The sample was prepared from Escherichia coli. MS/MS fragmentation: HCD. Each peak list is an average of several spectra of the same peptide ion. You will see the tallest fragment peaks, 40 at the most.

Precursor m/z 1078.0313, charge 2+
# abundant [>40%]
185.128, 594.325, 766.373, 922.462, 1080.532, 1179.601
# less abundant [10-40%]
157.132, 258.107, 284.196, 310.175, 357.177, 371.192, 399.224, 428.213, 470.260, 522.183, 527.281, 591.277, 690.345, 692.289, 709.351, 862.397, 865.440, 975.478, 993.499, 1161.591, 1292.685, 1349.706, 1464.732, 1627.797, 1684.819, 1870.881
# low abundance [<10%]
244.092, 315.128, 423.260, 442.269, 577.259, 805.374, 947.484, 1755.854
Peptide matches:
  ALVDAGYDGIVSAGVGN[+0.9840]GN[+0.9840]LYK | very strong, 99%
Modified residues: deamidation on N17 and deamidation on N19; Elemental formula: C95H147N23O34; Calculated mass: 2154.0481 Da; Share of listed intensity explained: 26%; Bond coverage: 11 of 21; Organism: Escherichia coli
Peak identities: 157.132 is a2; 185.128 is b2; 244.092 is internal-DAG; 284.196 is b3; 310.175 is y2; 399.224 is b4; 423.260 is y3; 442.269 is a5; 470.260 is b5; 527.281 is b6; 690.345 is b7; 805.374 is b8; 862.397 is b9; 947.484 is a10; 975.478 is b10